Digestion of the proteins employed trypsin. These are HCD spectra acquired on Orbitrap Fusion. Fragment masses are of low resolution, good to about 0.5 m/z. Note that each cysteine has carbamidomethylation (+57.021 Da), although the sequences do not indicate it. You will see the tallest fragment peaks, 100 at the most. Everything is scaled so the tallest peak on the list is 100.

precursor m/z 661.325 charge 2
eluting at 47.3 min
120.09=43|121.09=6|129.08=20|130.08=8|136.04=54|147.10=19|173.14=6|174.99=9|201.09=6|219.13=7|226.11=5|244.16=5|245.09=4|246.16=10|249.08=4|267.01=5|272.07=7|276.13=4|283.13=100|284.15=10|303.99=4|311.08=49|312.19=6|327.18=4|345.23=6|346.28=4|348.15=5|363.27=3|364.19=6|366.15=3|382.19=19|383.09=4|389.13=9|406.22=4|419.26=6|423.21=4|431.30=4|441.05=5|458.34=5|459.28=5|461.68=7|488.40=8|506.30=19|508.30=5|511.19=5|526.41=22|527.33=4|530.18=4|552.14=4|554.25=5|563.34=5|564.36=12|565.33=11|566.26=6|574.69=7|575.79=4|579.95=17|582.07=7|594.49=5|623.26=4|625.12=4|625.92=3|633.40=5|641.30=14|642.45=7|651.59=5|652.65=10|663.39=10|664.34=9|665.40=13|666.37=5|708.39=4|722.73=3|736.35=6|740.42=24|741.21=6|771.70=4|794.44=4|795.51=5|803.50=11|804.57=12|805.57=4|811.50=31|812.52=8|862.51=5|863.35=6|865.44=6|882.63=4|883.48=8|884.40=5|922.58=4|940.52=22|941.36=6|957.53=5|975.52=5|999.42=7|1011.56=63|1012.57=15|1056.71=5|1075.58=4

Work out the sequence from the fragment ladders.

Precursor record: m/z 661.325 | charge 2+ | neutral mass 1320.635 Da.

y ladder (C-terminus first), start = water + proton (19.018):
y1 147.10: +128.08 = K/Q
y2 276.13: +129.03 = E
y3 389.13: +113.00 = L/I
y4 526.41: +137.28 = H
y5 641.30: +114.89 = D
y6 740.42: +99.12 = V
y7 811.50: +71.08 = A
y8 940.52: +129.02 = E
y9 1011.56: +71.04 = A
From the last y ion up to MH+: 310.08 = possibly F + Y, or M(+15.99) + Y (order not shown)

Reading the b ions from the N-terminus, with a proton (1.007) as the start:
b2 311.08: +310.07 = possibly F + Y, or M(+15.99) + Y (order not shown)
b3 382.19: +71.11 = A
b4 511.19: +129.00 = E

Result: <310.07>AEAVDHLE(K/Q), incomplete where a mass is shown. Mass does not tell L from I, so L stands for either.

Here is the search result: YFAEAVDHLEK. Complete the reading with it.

310.07: YF, 310.132 by calculation
The peptide's calculated mass is 1320.635 Da.

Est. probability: 0.99
Fragment ions: 120.09 is imm(F), 129.08 is y_1-H2O, 147.10 is y_1, 276.13 is y_2, 283.13 is a_2, 311.08 is b_2, 364.19 is b_3-H2O, 382.19 is b_3, 383.09 is b_3 iso1, 389.13 is y_3, 506.30 is y_9²⁺, 508.30 is y_4-H2O, 511.19 is b_4, 526.41 is y_4, 527.33 is y_4 iso1, 554.25 is a_5, 564.36 is b_5-H2O, 579.95 is y_10²⁺, 641.30 is y_5, 642.45 is y_5 iso1, 652.65 is precursor-H2O²⁺, 663.39 is b_6-H2O, 740.42 is y_6, 794.44 is y_7-NH3, 811.50 is y_7, 812.52 is y_7 iso1, 922.58 is y_8-H2O, 940.52 is y_8, 941.36 is y_8 iso1, 1011.56 is y_9, 1012.57 is y_9 iso1